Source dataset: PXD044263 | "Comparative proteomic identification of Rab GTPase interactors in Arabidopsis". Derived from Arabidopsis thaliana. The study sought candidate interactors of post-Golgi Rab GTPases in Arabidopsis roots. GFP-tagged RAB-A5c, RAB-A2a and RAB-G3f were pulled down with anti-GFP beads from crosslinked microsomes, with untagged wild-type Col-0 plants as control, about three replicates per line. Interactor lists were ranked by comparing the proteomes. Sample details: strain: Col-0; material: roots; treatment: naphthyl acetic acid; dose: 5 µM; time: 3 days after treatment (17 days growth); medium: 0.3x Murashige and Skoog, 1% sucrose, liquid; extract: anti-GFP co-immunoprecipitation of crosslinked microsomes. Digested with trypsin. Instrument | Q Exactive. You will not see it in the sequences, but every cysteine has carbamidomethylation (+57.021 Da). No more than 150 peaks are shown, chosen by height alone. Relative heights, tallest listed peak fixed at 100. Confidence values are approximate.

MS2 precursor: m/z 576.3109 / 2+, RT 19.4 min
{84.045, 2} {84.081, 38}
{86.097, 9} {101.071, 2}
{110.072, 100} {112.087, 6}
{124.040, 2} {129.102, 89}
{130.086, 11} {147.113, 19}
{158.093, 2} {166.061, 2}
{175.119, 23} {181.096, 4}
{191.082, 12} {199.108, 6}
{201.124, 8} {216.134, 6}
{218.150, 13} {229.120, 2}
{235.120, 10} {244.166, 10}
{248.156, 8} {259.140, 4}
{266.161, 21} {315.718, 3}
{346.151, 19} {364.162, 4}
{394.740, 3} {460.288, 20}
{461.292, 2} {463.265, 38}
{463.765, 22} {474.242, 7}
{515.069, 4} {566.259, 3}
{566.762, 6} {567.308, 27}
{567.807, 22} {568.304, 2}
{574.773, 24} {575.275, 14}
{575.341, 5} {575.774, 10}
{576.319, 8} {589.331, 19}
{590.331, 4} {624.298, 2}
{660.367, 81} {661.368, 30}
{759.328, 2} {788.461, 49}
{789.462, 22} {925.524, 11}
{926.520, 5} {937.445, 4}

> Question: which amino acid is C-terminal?
That is arginine (R).

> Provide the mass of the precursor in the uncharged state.
Evaluating 2 × (m/z − 1.00728) gives 1150.607 Da.

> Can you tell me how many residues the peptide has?
10 residues long.

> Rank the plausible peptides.
  EPHKAEALTR, probability 99%

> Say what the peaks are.
84.045 = imm(E-H2O), 84.081 = imm(K-NH3), 86.097 = imm(L/I), 110.072 = imm(H), 112.087 = imm(R-NH3), 158.093 = y1-NH3, 175.119 = y1, 199.108 = a2, 235.120 = internal PH, 259.140 = y2-NH3, 266.161 = internal HK, 346.151 = b3-H2O, 364.162 = b3, 394.740 = y7 2+, 460.288 = y4, 461.292 = y4 iso1, 463.265 = y8 2+, 463.765 = y8 2+ iso1, 474.242 = b4-H2O, 567.308 = precursor-H2O 2+, 567.807 = precursor-H2O 2+ iso1, 568.304 = precursor-H2O 2+ iso2, 589.331 = y5, 590.331 = y5 iso1, 660.367 = y6, 661.368 = y6 iso1, 788.461 = y7, 789.462 = y7 iso1, 925.524 = y8, 926.520 = y8 iso1

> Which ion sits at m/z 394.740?
m/z 394.740 is assigned as y7 2+, that is, the last 7 residues (KAEALTR), charge 2+.

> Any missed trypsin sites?
Yes; the enzyme missed 1, after K4.

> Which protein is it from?
ATP synthase subunit epsilon, mitochondrial (At1g51650, Q96253), residues 34 to 43 (other genes whose proteins hold it: 1).